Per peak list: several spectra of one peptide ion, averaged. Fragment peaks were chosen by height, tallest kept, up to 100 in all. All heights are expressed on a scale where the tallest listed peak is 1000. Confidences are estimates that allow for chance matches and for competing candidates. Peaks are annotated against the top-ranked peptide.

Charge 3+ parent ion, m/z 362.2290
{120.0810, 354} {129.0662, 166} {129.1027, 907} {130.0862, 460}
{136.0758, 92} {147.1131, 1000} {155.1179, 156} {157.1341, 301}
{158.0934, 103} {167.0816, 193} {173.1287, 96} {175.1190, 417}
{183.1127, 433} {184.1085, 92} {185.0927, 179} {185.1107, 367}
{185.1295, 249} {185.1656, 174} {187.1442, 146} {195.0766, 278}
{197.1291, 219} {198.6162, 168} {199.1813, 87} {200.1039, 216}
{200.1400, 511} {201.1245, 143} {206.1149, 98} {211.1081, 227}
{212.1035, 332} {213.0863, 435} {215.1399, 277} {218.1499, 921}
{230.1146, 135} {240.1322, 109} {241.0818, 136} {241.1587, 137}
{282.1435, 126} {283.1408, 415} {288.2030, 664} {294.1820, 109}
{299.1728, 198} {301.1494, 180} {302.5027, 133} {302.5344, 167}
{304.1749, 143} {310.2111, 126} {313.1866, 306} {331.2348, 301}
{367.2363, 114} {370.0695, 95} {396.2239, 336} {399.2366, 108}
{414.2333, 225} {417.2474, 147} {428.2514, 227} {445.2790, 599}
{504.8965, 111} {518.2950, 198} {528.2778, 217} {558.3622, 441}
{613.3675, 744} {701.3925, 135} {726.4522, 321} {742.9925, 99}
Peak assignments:
129.10 → y1-18
130.09 → y1-17
147.11 → y1
157.13 → a2
185.13 → b2
200.14 → y2-18
201.12 → y2-17
218.15 → y2
283.14 → int(AQT-18)
299.17 → int(NLA)
301.15 → int(AQT)
313.19 → b3
331.23 → y3
396.22 → b4-18
414.23 → b4
428.25 → y4-17
445.28 → y4
558.36 → y5
Proposed peptide: IAQTLLNLAK - almost certain, 99%
Matched intensity: 45% | Cleavages seen: 8 of 9 | Source protein: DNA-binding transcriptional dual regulator CRP (crp, P0ACJ8) | Residues: 144-153 | Taxon: Escherichia coli

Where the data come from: Species of origin: Escherichia coli. Fragment ions were generated by HCD.